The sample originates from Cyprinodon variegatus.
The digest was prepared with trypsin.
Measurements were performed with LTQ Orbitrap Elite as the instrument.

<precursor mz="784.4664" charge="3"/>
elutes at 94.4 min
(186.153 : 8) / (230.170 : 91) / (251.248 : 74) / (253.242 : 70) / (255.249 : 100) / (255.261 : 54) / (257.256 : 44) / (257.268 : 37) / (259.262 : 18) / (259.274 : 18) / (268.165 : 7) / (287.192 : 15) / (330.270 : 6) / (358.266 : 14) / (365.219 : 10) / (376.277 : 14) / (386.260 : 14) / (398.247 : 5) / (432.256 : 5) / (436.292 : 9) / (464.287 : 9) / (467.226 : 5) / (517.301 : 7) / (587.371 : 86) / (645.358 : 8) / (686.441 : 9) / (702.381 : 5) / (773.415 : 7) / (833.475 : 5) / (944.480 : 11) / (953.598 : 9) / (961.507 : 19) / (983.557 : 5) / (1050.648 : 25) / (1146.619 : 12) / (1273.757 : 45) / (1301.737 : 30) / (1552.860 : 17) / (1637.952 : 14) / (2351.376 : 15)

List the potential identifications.
[TMT6plex]-GVMQGAGNK[TMT6plex]PPGLVPNK[TMT6plex], 0.99

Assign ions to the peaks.
230.170	whole tag
587.371	y3
1301.737	b9
1050.648	y8
1552.860	b12
2351.376	precursor
287.192	b1
376.277	y1
358.266	a2
386.260	b2
944.480	b8
365.219	int PPGL
686.441	y4
953.598	y7
464.287	int PPGLV
645.358	b4
517.301	b3
773.415	b6
268.165	int PGL
833.475	b13²⁺
702.381	b5

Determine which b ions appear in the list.
b1, b2, b3, b4, b5, b6, b8, b9, b12 and b13.

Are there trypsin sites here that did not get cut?
No site was missed.